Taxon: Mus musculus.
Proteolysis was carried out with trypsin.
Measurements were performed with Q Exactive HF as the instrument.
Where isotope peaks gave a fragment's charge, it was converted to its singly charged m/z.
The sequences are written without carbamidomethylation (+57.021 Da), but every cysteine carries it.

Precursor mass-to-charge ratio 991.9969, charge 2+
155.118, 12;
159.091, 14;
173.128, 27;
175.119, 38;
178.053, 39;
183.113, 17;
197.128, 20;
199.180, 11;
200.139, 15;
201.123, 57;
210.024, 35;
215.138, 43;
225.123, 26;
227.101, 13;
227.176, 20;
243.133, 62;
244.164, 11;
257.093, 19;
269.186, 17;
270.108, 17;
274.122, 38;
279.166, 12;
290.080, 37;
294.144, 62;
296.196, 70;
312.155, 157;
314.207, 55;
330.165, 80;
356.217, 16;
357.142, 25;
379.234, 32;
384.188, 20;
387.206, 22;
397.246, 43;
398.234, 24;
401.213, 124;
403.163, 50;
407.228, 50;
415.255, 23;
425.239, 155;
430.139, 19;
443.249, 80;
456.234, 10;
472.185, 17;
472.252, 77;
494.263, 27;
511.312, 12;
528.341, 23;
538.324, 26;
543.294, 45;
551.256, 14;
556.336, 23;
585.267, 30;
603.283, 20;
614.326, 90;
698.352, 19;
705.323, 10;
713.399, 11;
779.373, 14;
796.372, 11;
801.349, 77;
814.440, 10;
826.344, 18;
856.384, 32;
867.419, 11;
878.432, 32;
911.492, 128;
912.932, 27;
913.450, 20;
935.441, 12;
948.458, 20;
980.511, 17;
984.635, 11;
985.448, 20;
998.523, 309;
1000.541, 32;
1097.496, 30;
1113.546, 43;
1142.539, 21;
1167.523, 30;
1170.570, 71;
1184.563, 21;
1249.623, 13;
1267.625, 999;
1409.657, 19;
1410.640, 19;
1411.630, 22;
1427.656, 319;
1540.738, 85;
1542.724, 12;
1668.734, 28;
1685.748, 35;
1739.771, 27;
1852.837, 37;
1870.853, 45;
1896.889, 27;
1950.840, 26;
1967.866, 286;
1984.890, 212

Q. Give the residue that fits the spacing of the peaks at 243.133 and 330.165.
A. Difference 87.032, in line with serine (S) (residue mass 87.032).

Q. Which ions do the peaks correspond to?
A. 173.128 (internal-LS-CO) | 175.119 (y(1)) | 183.113 (internal-LS-H2O) | 199.180 (internal-LL-CO) | 201.123 (internal-LS) | 215.138 (a(2)) | 225.123 (b(2)-H2O) | 227.101 (internal-PE) | 227.176 (internal-LL) | 243.133 (b(2)) | 270.108 (internal-PGD) | 274.122 (internal-LC) | 296.196 (internal-LSL-H2O) | 312.155 (b(3)-H2O) | 314.207 (internal-LSL) | 330.165 (b(3)) | 357.142 (internal-PGDS) | 384.188 (y(3)-NH3) | 387.206 (internal-LLC) | 401.213 (y(3)) | 415.255 (a(4)) | 425.239 (b(4)-H2O) | 430.139 (internal-CPGD) | 443.249 (b(4)) | 472.252 (y(4)) | 528.341 (a(5)) | 538.324 (b(5)-H2O) | 556.336 (b(5)) | 614.326 (y(6)) | 698.352 (b(6)-H2O) | 705.323 (y(14)-H2O(2+)) | 713.399 (y(7)) | 814.440 (y(8)) | 911.492 (y(9)) | 980.511 (y(10)-H2O) | 998.523 (y(10)) | 1113.546 (y(11)) | 1170.570 (y(12)) | 1249.623 (y(13)-H2O) | 1267.625 (y(13)) | 1409.657 (y(14)-H2O) | 1410.640 (y(14)-NH3) | 1427.656 (y(14)) | 1540.738 (y(15))

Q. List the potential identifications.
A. {"ELSLLCPGDSPTVAAAPER": "near certain, 99%"}